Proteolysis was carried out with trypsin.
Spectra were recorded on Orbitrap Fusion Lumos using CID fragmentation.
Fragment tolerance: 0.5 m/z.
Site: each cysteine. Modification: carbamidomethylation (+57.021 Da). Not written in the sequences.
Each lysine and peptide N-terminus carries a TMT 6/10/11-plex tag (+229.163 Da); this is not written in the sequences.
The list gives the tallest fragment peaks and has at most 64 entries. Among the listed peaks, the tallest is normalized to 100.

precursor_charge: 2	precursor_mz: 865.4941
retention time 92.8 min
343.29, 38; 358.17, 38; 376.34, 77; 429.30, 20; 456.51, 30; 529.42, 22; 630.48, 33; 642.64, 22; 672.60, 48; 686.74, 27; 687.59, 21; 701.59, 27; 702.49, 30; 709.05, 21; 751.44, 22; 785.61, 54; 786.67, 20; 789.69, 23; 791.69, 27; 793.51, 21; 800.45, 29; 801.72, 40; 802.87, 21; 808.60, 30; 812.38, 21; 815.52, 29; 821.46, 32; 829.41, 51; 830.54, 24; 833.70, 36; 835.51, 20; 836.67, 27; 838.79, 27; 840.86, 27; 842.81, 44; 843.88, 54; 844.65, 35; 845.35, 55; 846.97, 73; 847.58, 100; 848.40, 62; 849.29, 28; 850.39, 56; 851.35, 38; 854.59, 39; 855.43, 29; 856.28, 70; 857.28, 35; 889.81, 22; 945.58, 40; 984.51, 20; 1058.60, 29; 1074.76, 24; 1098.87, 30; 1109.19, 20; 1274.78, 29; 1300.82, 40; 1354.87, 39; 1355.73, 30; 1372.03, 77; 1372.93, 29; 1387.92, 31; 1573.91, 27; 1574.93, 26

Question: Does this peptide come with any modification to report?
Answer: Nope.

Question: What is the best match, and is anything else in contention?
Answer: IISELGSYFDK
Confidence: 0.99
Also possible: none

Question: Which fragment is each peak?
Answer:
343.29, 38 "b1"; 358.17, 38 "unassigned"; 376.34, 77 "y1"; 429.30, 20 "unassigned"; 456.51, 30 "b2"; 529.42, 22 "unassigned"; 630.48, 33 "unassigned"; 642.64, 22 "unassigned"; 672.60, 48 "b4"; 686.74, 27 "unassigned"; 687.59, 21 "unassigned"; 701.59, 27 "unassigned"; 702.49, 30 "unassigned"; 709.05, 21 "unassigned"; 751.44, 22 "unassigned"; 785.61, 54 "b5"; 786.67, 20 "b5 isotope"; 789.69, 23 "unassigned"; 791.69, 27 "unassigned"; 793.51, 21 "unassigned"; 800.45, 29 "unassigned"; 801.72, 40 "y4"; 802.87, 21 "y4 isotope"; 808.60, 30 "unassigned"; 812.38, 21 "unassigned"; 815.52, 29 "unassigned"; 821.46, 32 "unassigned"; 829.41, 51 "unassigned"; 830.54, 24 "unassigned"; 833.70, 36 "unassigned"; 835.51, 20 "unassigned"; 836.67, 27 "unassigned"; 838.79, 27 "unassigned"; 840.86, 27 "unassigned"; 842.81, 44 "b6"; 843.88, 54 "unassigned"; 844.65, 35 "unassigned"; 845.35, 55 "unassigned"; 846.97, 73 "unassigned"; 847.58, 100 "unassigned"; 848.40, 62 "unassigned"; 849.29, 28 "unassigned"; 850.39, 56 "unassigned"; 851.35, 38 "unassigned"; 854.59, 39 "unassigned"; 855.43, 29 "unassigned"; 856.28, 70 "p-H2O++"; 857.28, 35 "unassigned"; 889.81, 22 "unassigned"; 945.58, 40 "y6"; 984.51, 20 "unassigned"; 1058.60, 29 "y7"; 1074.76, 24 "b8-H2O"; 1098.87, 30 "unassigned"; 1109.19, 20 "unassigned"; 1274.78, 29 "y9"; 1300.82, 40 "unassigned"; 1354.87, 39 "b10"; 1355.73, 30 "b10 isotope"; 1372.03, 77 "unassigned"; 1372.93, 29 "unassigned"; 1387.92, 31 "y10"; 1573.91, 27 "unassigned"; 1574.93, 26 "unassigned"

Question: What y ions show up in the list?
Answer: y1, y4, y6, y7, y9 and y10.

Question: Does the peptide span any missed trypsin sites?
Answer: Missed cleavages: none.

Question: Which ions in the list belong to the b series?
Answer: b1, b2, b4, b5, b6 and b10.